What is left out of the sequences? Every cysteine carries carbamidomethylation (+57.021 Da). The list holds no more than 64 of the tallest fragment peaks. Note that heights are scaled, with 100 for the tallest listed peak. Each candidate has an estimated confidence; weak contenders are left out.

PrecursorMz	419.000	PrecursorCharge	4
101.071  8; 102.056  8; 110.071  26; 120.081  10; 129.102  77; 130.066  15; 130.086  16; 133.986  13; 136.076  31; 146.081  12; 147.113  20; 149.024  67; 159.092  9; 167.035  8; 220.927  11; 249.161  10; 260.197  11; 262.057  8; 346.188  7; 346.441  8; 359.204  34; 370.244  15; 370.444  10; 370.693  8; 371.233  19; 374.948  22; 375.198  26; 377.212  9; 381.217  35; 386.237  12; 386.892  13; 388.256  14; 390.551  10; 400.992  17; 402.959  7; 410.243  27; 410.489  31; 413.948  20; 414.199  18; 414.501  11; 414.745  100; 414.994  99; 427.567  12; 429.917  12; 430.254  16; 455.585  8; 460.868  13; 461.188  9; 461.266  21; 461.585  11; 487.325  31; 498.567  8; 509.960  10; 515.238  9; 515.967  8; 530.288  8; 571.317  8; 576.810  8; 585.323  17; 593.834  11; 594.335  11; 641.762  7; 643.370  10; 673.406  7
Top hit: KKEAKEKGTWVQLK 0.99
Modified residues: none | Monoisotopic mass: 1671.9672 Da | Bonds covered: 7 of 13 | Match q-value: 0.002 | From protein: Large ribosomal subunit protein eL21 (RPL21, P46778) | Order not fixed by the main ion series: A4-T9
Ion assignments: Imm-Q (101.07); Imm-E (102.06); b2^2 (129.10); y1-NH3 (130.09); y1 (147.11); Imm-W (159.09); y2 (260.20); y3-H2O (370.24); y3-NH3 (371.23); b3 (386.24); y3 (388.26); parent-H2O^4 (414.50); parent-NH3^4 (414.75); parent-NH3^4 isotope (414.99); y11^3 (429.92); y11^3 isotope (430.25); y4 (487.33); b10-NH3^2 (585.32); b10^2 (593.83); b10^2 isotope (594.34); b11^2 (643.37); y5 (673.41)

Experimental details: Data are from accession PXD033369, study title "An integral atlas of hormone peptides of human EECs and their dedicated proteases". Material from Homo sapiens was analysed. Sample conditions: genotype: CPE knockout. Protease treatment was omitted before the peptides were measured. What were the spectra measured on? Orbitrap Exploris 480.